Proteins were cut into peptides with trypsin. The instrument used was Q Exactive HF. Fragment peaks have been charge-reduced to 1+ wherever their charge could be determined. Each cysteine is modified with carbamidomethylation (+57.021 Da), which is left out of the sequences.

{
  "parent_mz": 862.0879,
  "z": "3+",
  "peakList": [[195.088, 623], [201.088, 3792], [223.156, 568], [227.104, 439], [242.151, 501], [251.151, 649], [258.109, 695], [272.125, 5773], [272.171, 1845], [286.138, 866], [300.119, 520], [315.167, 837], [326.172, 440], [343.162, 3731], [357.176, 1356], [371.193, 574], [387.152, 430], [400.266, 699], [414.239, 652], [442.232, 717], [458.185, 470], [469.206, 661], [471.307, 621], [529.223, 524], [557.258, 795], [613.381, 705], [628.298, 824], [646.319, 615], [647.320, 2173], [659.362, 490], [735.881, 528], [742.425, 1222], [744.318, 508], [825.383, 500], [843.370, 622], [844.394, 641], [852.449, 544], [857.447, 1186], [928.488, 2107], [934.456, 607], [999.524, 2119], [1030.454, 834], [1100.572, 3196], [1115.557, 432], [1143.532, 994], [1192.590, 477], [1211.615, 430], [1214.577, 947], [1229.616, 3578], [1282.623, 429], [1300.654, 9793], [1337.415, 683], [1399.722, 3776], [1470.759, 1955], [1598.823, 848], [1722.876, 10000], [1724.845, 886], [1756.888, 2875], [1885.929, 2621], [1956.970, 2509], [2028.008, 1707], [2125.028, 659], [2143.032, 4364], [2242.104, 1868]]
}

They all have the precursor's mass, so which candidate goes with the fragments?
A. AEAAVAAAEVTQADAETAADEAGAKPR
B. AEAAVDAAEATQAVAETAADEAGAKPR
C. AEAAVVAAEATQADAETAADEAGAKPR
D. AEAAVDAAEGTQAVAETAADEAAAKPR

(D)

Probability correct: 99%
Fragment matches:
- b2, 201.09
- internal-AAV, 242.15
- internal-DAA, 258.11
- b3, 272.13
- y2, 272.17
- a4, 315.17
- b4, 343.16
- internal-AAVD, 357.18
- internal-EAAV, 371.19
- internal-DAAE, 387.15
- y3, 400.27
- a5, 414.24
- b5, 442.23
- y4, 471.31
- b6, 557.26
- y6, 613.38
- b7, 628.30
- y15^2, 735.88
- y7, 742.43
- y8, 857.45
- y9, 928.49
- y19-18^2, 934.46
- y10, 999.52
- y11, 1100.57
- y25^2, 1192.59
- y12-18, 1211.62
- y12, 1229.62
- y13, 1300.65
- y14, 1399.72
- y15, 1470.76
- y16, 1598.82
- y18, 1756.89
- y19, 1885.93
- y20, 1956.97
- y21, 2028.01
- y22-18, 2125.03
- y22, 2143.03
- y23, 2242.10